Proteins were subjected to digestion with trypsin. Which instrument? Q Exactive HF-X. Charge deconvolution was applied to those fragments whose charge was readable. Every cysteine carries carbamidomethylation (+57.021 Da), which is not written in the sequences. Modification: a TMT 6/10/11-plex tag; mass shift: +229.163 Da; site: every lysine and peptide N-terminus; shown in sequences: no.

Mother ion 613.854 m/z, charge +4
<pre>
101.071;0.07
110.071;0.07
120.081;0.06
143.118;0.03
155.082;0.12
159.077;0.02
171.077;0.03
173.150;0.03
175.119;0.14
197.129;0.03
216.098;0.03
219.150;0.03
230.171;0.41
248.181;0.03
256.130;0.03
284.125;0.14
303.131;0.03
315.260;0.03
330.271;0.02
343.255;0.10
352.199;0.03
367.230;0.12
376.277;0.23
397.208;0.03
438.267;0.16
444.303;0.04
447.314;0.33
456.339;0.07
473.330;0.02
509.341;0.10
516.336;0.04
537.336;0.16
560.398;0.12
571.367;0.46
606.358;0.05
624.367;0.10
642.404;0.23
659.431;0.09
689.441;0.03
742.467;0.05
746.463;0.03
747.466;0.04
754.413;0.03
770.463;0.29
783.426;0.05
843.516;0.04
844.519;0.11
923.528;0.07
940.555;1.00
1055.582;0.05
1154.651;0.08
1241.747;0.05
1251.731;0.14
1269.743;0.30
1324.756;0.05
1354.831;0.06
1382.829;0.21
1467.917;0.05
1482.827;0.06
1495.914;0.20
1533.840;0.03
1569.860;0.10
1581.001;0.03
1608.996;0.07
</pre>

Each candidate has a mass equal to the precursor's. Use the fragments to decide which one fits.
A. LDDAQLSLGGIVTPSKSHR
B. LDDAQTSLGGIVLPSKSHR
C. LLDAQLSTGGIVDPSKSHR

C, namely LLDAQLSTGGIVDPSKSHR. Matched b and y ions per candidate: 5 for A, 5 for B and 12 for C.

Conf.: secure
Peak labels: 101.071 (immonium Q), 110.071 (immonium H), 159.077 (int. TG), 175.119 (y1), 216.098 (int. TGG), 230.171 (tag ion), 303.131 (int. STGG), 315.260 (a1), 343.255 (b1), 456.339 (b2), 571.367 (b3), 642.404 (b4), 742.467 (a5), 770.463 (b5), 923.528 (y6-NH3), 940.555 (y6), 1055.582 (y7), 1154.651 (y8), 1324.756 (y10), 1482.827 (y12), 1569.860 (y13)